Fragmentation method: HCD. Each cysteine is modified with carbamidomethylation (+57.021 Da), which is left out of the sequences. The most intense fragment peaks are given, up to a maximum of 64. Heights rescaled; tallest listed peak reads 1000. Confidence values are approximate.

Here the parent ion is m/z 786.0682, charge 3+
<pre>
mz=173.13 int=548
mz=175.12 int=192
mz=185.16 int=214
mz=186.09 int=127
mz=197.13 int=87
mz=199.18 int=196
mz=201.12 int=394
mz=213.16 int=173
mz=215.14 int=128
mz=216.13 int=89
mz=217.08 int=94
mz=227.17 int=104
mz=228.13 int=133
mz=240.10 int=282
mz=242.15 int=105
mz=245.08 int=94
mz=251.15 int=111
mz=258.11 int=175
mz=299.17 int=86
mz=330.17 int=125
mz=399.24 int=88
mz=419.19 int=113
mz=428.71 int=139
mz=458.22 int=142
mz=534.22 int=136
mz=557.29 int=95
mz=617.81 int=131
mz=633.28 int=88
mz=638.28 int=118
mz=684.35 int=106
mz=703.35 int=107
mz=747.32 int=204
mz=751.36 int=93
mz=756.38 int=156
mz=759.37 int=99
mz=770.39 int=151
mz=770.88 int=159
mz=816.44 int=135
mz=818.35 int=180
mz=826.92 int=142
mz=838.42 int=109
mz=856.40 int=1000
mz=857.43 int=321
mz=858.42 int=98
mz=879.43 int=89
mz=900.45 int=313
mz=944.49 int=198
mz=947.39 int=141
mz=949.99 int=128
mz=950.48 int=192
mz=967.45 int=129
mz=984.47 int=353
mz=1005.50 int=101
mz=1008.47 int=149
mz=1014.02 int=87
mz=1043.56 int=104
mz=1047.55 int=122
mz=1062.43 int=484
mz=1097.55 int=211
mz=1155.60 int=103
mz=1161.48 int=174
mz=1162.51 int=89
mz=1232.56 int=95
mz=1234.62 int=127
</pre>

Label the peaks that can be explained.
175.12 y1 +R | 759.37 y7 | 856.40 y8 +P | 428.71 y8²⁺ | 984.47 y9 +Q | 1097.55 y10 +L | 1234.62 y11 +H | 617.81 y11²⁺ | 770.39 y14²⁺ +SFA | 826.92 y15²⁺ +L | 900.45 y16²⁺ +F | 949.99 y17²⁺ +V | 1014.02 y18²⁺ +Q | 201.12 b2 +SL | 330.17 b3 +E | 458.22 b4 +Q | 557.29 b5 +V | 967.45 y9-NH3 | 1005.50 y18-NH3²⁺ | 173.13 a2 | 228.13 int(QV) | 240.10 int(EQ-H2O) | 242.15 int(LQ) | 251.15 int(HL) | 258.11 int(EQ) | 950.48 y17²⁺ iso1

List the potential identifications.
SLEQVFLSFAHLQPPTAEEGR
Est. probability: 0.99

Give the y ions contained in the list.
y1, y7, y8, y9, y10, y11, y14, y15, y16, y17 and y18.

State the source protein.
Phospholipid-transporting ATPase ABCA3 (ABCA3, Q99758), residues 1684 to 1704.